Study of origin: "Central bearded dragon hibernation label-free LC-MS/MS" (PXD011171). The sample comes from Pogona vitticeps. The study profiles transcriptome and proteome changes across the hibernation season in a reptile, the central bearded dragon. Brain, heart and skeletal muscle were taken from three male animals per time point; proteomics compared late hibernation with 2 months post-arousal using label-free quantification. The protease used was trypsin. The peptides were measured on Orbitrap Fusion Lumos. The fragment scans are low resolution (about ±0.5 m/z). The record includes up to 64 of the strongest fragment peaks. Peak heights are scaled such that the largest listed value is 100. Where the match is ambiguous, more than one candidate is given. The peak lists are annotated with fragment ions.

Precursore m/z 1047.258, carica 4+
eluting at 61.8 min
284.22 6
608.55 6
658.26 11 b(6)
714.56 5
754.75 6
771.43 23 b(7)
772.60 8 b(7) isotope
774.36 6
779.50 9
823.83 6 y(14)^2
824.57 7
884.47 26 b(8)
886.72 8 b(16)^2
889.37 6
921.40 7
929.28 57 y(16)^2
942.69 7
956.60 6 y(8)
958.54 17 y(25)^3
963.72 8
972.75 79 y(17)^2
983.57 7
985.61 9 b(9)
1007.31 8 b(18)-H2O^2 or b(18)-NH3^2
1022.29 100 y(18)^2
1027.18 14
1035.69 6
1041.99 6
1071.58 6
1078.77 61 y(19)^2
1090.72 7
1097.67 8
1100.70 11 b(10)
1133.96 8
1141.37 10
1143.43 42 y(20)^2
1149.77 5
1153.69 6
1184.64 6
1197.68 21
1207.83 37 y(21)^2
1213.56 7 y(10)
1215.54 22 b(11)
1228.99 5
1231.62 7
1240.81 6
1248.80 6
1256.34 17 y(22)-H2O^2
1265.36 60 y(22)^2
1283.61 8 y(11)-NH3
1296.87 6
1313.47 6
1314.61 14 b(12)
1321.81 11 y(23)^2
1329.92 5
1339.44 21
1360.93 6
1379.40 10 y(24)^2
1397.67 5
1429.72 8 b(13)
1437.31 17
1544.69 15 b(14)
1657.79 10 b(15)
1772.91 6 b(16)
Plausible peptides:
#1 ANTSHFIITDDVDDLDEEIVSPISMQSPC(cam)LPSTVRQR, 0.99
PTMs: carbamidomethylation on C29
Molecular formula: C177H285N49O64S2
Calculated mass: 4184.9994 Da
Intensity explained: 72%
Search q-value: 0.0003
Organism: Pogona vitticeps
Measured neutral mass: 4185.003 Da
Order not shown by the fragments: A1-F6, P22-I23, S24-S27, P28-C29, L30-R37